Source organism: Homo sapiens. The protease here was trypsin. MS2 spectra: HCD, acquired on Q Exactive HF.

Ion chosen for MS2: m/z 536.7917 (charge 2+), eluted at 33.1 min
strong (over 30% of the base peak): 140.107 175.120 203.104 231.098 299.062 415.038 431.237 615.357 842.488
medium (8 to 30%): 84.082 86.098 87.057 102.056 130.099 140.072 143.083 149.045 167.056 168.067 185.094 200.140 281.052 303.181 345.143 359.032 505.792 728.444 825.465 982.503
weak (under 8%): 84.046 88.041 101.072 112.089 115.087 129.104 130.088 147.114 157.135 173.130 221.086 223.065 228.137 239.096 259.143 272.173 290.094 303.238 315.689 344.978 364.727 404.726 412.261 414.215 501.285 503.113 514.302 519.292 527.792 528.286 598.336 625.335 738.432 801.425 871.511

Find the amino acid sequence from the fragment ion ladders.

Taking the precursor at m/z 536.7917 with its charge of 2+, we get a neutral mass of 1071.569 Da.

Reading the y ions from the C-terminus, with water plus a proton (19.018) as the start:
y1 175.120: +156.102 = R
y2 303.181: +128.061 = Q
y3 431.237: +128.056 = Q
y? 615.357: +184.120 = a gap (could be A + L/I, in either order)
y? 728.444: +113.087 = L/I
y? 842.488: +114.044 = N
Delta mass, final y ion to intact peptide (MH+): 230.09 = a gap (could be E + T, in either order)

b ladder from the N-terminus, baseline proton = 1.007:
b2 231.098: +230.091 = a gap (could be E + T, or M + V, in either order)
b3 345.143: +114.045 = N

Sequence with mass gaps: (230.091 Da)NL(184.120 Da)QQR. Any L could be I.

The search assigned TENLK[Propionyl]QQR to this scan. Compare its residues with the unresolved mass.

TE accounts for the 230.091 gap (calc. 230.090).
K[Propionyl] accounts for the 184.120 gap (calc. 184.121).
The peptide's calculated mass is 1071.567 Da.

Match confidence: 0.90
Annotation: 84.046 (imm. E-18) | 86.098 (imm. L/I) | 87.057 (imm. N) | 101.072 (imm. Q) | 102.056 (imm. E) | 112.089 (imm. R-17) | 175.120 (y1) | 200.140 (int NL-28) | 203.104 (a2) | 228.137 (int NL) | 231.098 (b2) | 303.181 (y2) | 345.143 (b3) | 364.727 (y5(2+)) | 414.215 (y3-17) | 431.237 (y3) | 527.792 (prec-18(2+)) | 528.286 (prec-17(2+)) | 598.336 (y4-17) | 615.357 (y4) | 728.444 (y5) | 825.465 (y6-17) | 842.488 (y6)